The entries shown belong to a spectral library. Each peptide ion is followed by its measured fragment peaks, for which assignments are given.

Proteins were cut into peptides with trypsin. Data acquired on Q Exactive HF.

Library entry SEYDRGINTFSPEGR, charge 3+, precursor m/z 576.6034
120.081 | 66.7 (imm. F) / 126.055 | 11.4 / 129.066 | 8.9 / 129.102 | 100.0 /
130.051 | 6.7 / 130.066 | 9.3 / 130.087 | 15.8 / 136.076 | 78.7 (imm. Y) /
143.118 | 7.8 / 147.113 | 22.5 / 154.050 | 9.5 / 155.082 | 9.0 /
156.077 | 18.3 / 157.097 | 10.4 / 159.078 | 7.1 / 159.092 | 10.4 /
166.061 | 7.2 / 167.082 | 10.3 / 169.098 | 11.8 / 169.134 | 13.9 /
171.077 | 17.5 / 173.092 | 9.4 / 173.129 | 16.6 / 175.119 | 35.5 (y1) /
185.092 | 12.3 / 186.124 | 10.4 / 187.107 | 8.4 / 189.088 | 17.5 (a2) /
197.129 | 8.0 / 199.109 | 14.3 / 201.123 | 14.4 / 203.104 | 15.8 /
208.109 | 10.2 / 213.088 | 7.9 / 215.139 | 6.6 / 217.025 | 12.5 /
217.045 | 7.7 / 217.082 | 19.0 (b2) / 226.118 | 12.8 / 226.154 | 8.4 /
232.142 | 18.8 (y2) / 235.119 | 11.7 / 235.145 | 10.7 / 240.135 | 15.1 /
261.126 | 7.0 / 268.129 | 6.8 / 272.173 | 7.5 / 303.179 | 9.7 /
400.232 | 20.4 / 458.238 | 28.8 (y4) / 471.271 | 7.5 / 496.249 | 8.1 /
497.253 | 9.7 / 545.270 | 23.5 (y5) / 588.187 | 6.8 / 668.315 | 9.6 /
692.332 | 15.0 (y6) / 697.398 | 7.6 / 718.343 | 6.6 / 751.397 | 7.1 /
793.382 | 11.1 (y7) / 797.356 | 9.0 / 808.395 | 7.4 / 888.400 | 17.5
Confidence: 0.99

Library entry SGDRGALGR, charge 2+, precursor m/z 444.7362
120.081 | 8.2 / 129.102 | 57.3 / 130.087 | 5.7 / 136.076 | 4.5 /
140.082 | 4.9 / 141.102 | 4.6 / 145.061 | 10.5 (b2) / 147.113 | 6.3 /
149.045 | 11.0 / 156.077 | 5.4 / 157.109 | 4.0 (y1-H2O) / 158.093 | 26.0 (y1-NH3) /
167.055 | 24.0 / 169.097 | 4.3 / 172.108 | 4.7 / 173.092 | 3.9 /
173.127 | 4.2 / 175.119 | 41.4 (y1) / 197.103 | 7.1 / 198.088 | 4.6 /
201.123 | 5.8 / 215.115 | 10.2 (y2-NH3) / 225.043 | 13.6 / 225.098 | 8.3 /
226.080 | 4.6 / 229.130 | 4.9 / 229.156 | 8.1 / 232.140 | 7.7 (y2) /
244.166 | 5.6 / 255.108 | 8.2 / 294.146 | 5.7 / 312.128 | 5.4 /
315.198 | 15.1 (y6^2) / 324.988 | 5.7 / 328.197 | 6.2 (y3-NH3) / 341.018 | 6.8 /
342.997 | 10.9 / 345.224 | 8.7 (y3) / 359.028 | 100.0 / 359.078 | 6.1 /
359.242 | 3.8 / 416.191 | 5.8 (b4) / 416.258 | 6.6 (y4) / 428.187 | 3.8 /
436.225 | 6.3 (precursor-NH3^2) / 473.212 | 6.0 (b5) / 473.282 | 38.9 (y5) / 516.253 | 6.9 (a6) /
517.271 | 5.6 / 527.222 | 5.5 (b6-NH3) / 544.246 | 11.7 (b6) / 612.350 | 8.3 (y6-NH3) /
629.330 | 12.8 / 630.325 | 3.8 / 632.302 | 9.4 / 652.306 | 3.8 /
657.328 | 7.5 (b7) / 686.361 | 5.2 (a8) / 703.376 | 4.4 / 714.354 | 8.6 (b8) /
727.380 | 7.8 (y7-NH3) / 731.371 | 4.6 / 732.364 | 8.6 / 784.405 | 6.4 (y8-NH3)
Confidence: 0.99

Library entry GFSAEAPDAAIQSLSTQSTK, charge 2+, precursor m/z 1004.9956
120.081 | 89.4 (imm. F) / 129.102 | 49.2 (y1-H2O) / 130.086 | 15.5 (y1-NH3) / 131.082 | 27.1 (int(SA-CO)) /
136.076 | 24.8 / 147.076 | 31.2 / 147.113 | 17.4 (y1) / 155.081 | 14.7 /
159.076 | 43.8 (int(SA)) / 177.102 | 53.1 (a2) / 201.087 | 40.1 (int(AE)) / 205.097 | 35.9 (b2) /
211.144 | 17.2 / 213.087 | 35.4 (int(PD)) / 217.098 | 18.8 / 227.102 | 24.7 /
244.129 | 100.0 / 248.160 | 21.9 (y2) / 258.108 | 16.5 (int(DAA)) / 261.123 | 21.5 /
270.109 | 20.7 (int(SAE-H2O)) / 272.123 | 17.1 (int(AEA)) / 274.118 | 86.9 (b3-H2O) / 284.123 | 67.2 (int(APD)) /
288.121 | 26.6 (int(SAE)) / 292.128 | 40.8 (b3) / 300.134 | 17.2 / 335.192 | 22.1 (y3) /
337.152 | 14.5 / 341.144 | 16.8 / 345.155 | 28.7 (b4-H2O) / 355.162 | 75.8 (int(APDA)) /
359.164 | 16.7 / 364.126 | 21.6 / 371.168 | 15.8 / 390.165 | 16.0 /
398.163 | 34.4 / 416.183 | 15.9 / 429.176 | 14.4 / 435.198 | 15.4 /
440.253 | 15.0 / 461.204 | 14.9 / 463.252 | 24.4 (y4) / 464.213 | 17.0 /
468.246 | 27.1 (int(PDAAI)) / 518.225 | 16.8 / 545.237 | 20.7 (b6-H2O) / 563.247 | 14.2 (b6) /
564.300 | 24.1 (y5) / 596.304 | 19.4 (int(PDAAIQ)) / 651.328 | 75.9 (y6) / 683.338 | 16.5 /
764.413 | 25.8 (y7) / 812.419 | 19.4 / 824.412 | 14.6 / 851.452 | 56.1 (y8) /
852.443 | 20.0 / 962.479 | 36.7 (y9-NH3) / 979.506 | 51.4 (y9) / 1092.577 | 28.1 (y10) /
1163.621 | 22.9 (y11) / 1234.650 | 21.3 (y12) / 1446.747 | 89.5 (y14) / 1517.754 | 25.0
Confidence: 0.99

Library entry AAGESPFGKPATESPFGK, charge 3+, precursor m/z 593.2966
120.081 | 44.5 (imm. F) / 129.067 | 6.4 / 129.102 | 100.0 (y1-H2O) / 129.112 | 9.9 /
130.050 | 6.7 / 130.064 | 8.9 / 130.086 | 16.4 (y1-NH3) / 136.076 | 25.7 /
141.065 | 6.2 / 141.101 | 7.0 / 143.082 | 14.2 (b2) / 147.113 | 12.2 (y1) /
157.098 | 16.0 / 157.133 | 5.9 / 159.077 | 12.9 / 159.090 | 6.2 /
164.552 | 6.5 / 167.082 | 7.5 / 169.098 | 10.2 / 169.134 | 6.5 /
173.130 | 17.5 / 175.119 | 18.1 / 181.062 | 7.2 / 185.092 | 15.9 /
186.124 | 20.7 (y2-H2O) / 187.072 | 18.3 / 195.112 | 7.3 / 199.070 | 10.1 /
199.108 | 8.4 / 200.103 | 11.2 (b3) / 200.139 | 6.4 / 201.123 | 12.4 /
204.135 | 17.4 (y2) / 215.139 | 15.8 / 217.082 | 9.6 / 217.134 | 27.2 /
226.118 | 7.5 / 227.102 | 9.6 / 229.118 | 8.5 / 234.858 | 5.7 /
240.133 | 7.7 / 244.166 | 19.0 / 245.128 | 18.0 / 249.124 | 7.6 /
270.145 | 7.1 (int(PAT)) / 274.101 | 9.0 / 283.142 | 6.8 / 302.149 | 10.6 (int(PFG)) /
302.798 | 10.1 / 305.545 | 6.2 / 314.149 | 5.8 / 326.170 | 6.2 /
351.204 | 8.4 (y3) / 355.072 | 13.3 / 430.244 | 14.1 (y4-H2O) / 448.256 | 26.6 (y4) /
471.269 | 8.1 / 473.407 | 7.1 / 535.285 | 14.0 (y5) / 836.404 | 7.3 /
915.444 | 6.5 / 933.465 | 47.1 (y9) / 956.451 | 13.0
Confidence: 0.99

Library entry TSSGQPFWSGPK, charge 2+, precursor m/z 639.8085
120.081 | 67.1 (imm. F) / 127.050 | 8.7 (int(SG-H2O)) / 129.065 | 9.0 / 129.102 | 100.0 (y1-H2O) /
130.087 | 16.2 (y1-NH3) / 133.061 | 7.2 / 136.076 | 51.7 / 141.103 | 7.8 /
143.081 | 15.9 / 144.077 | 8.4 / 145.061 | 25.9 (int(SG)) / 147.113 | 15.7 (y1) /
155.082 | 10.3 (int(GP)) / 157.097 | 6.7 / 159.091 | 20.7 (imm. W) / 159.113 | 10.7 /
161.092 | 27.9 (a2) / 162.087 | 11.0 / 167.081 | 8.3 / 169.097 | 7.9 /
171.076 | 25.9 (b2-H2O) / 171.112 | 10.7 / 173.129 | 12.9 / 175.119 | 25.0 /
183.149 | 10.0 / 186.087 | 12.3 (int(GQ)) / 187.108 | 9.4 / 187.144 | 11.6 /
189.087 | 19.5 (b2) / 201.123 | 22.8 / 215.138 | 9.6 / 216.099 | 8.7 /
216.498 | 22.1 / 226.118 | 10.3 (int(QP)) / 226.155 | 10.7 (y2-H2O) / 227.102 | 12.5 /
244.166 | 17.6 (y2) / 245.128 | 18.5 (int(PF)) / 258.108 | 9.8 (b3-H2O) / 258.142 | 8.4 /
273.118 | 13.4 (int(SGQ)) / 283.141 | 10.3 (int(GQP)) / 301.186 | 26.9 (y3) / 335.159 | 8.2 /
360.153 | 8.4 (int(SSGQ)) / 388.217 | 35.6 (y4) / 518.239 | 8.8 (int(PFWS)) / 574.298 | 32.5 (y5) /
598.260 | 7.7 / 713.865 | 7.6 / 721.372 | 10.8 (y6) / 818.420 | 92.5 (y7) /
819.133 | 7.1 / 820.413 | 9.0 / 929.448 | 10.5 (y8-NH3) / 940.523 | 6.7 /
1090.533 | 8.1 (y10)
Confidence: 0.99